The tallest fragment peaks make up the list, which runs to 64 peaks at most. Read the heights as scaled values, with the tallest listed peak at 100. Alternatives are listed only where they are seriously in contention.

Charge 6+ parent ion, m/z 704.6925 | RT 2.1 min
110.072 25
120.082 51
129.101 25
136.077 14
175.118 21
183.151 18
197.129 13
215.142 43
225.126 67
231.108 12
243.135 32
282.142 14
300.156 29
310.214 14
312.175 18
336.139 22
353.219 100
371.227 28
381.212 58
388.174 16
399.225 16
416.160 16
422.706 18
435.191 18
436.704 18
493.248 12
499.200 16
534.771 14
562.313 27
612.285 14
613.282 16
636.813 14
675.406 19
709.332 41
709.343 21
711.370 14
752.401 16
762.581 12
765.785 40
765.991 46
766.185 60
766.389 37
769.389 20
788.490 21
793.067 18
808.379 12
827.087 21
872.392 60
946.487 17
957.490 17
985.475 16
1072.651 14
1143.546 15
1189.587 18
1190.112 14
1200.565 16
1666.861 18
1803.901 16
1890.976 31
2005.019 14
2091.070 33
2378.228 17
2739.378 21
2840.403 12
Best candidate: ELGVPIVM[+15.9949]HDYLTGGFTANTSLSHYC[+57.0215]RDNGLLLHIHR
Match confidence: high, 99%
PTMs: oxidation on M8 and carbamidomethylation on C26
Formula: C186H288N54O55S2
Explained intensity: 50%
Cleavages seen: 18 of 36
Source protein: Ribulose bisphosphate carboxylase large chain (rbcL, O03042)
Location: 259-295
Organism: Arabidopsis thaliana
Neutral mass: 4222.111 Da
Interpreted peaks: imm H at 110.072, imm F at 120.082, imm Y at 136.077, y1 at 175.118, int(VP) at 197.129, a2 at 215.142, b2-H2O at 225.126, b2 at 243.135, b3-H2O at 282.142, b3 at 300.156, int(VPI) at 310.214, y2 at 312.175, a4 at 371.227, b4-H2O at 381.212, b4 at 399.225, int(HDY) at 416.160, int(VM[+15.9949]HD) at 499.200, y4 at 562.313, y5 at 675.406, int(PIVM[+15.9949]HD) at 709.332, y12²⁺ at 752.401, y19³⁺ at 769.389, y6 at 788.490, y20³⁺ at 793.067, y9 at 1072.651, y13 at 1666.861, y14 at 1803.901, y15 at 1890.976, y17 at 2091.070, y24 at 2739.378, y25 at 2840.403

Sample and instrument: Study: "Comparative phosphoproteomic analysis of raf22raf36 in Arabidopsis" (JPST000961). The sample was taken from Arabidopsis thaliana. The protein sample was treated with trypsin for digestion. Data were collected on TripleTOF 5600.